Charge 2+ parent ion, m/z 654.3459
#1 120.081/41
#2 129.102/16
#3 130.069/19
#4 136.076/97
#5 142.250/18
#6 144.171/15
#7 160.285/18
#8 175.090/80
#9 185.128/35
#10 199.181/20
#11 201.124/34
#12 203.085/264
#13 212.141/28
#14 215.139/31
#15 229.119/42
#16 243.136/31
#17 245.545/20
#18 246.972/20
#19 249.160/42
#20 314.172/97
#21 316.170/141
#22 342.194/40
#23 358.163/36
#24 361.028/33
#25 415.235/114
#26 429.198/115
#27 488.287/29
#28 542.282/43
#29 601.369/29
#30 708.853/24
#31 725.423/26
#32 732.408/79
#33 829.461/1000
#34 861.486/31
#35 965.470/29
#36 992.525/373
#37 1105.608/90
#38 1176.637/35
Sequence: MAIYPMLLAER 0.99
PTMs: none
Monoisotopic mass: 1306.6778 Da
Cleavages seen: 7 of 10
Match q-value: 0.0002
Neutral mass: 1306.677 Da
Residues the ladder does not order: L8-R11
Ions assigned: 136.076 is Y immonium, 175.090 is a2, 185.128 is int. AI, 203.085 is b2, 314.172 is int. LAE, 316.170 is b3, 415.235 is y7++, 488.287 is y4, 601.369 is y5, 732.408 is y6, 829.461 is y7, 992.525 is y8, 1105.608 is y9, 1176.637 is y10

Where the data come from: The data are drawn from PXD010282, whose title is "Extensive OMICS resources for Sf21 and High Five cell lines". Species listed for the study: Spodoptera frugiperda and Trichoplusia ni. Recorded for this sample: strain: High Five; material: cells; extract: tryptic peptides, high pH reversed-phase prefractionated; method: MaxQuant Andromeda peak list, HCD FTMS. Enzyme used for proteolysis: trypsin. Fragment peaks have been charge-reduced to 1+ wherever their charge could be determined.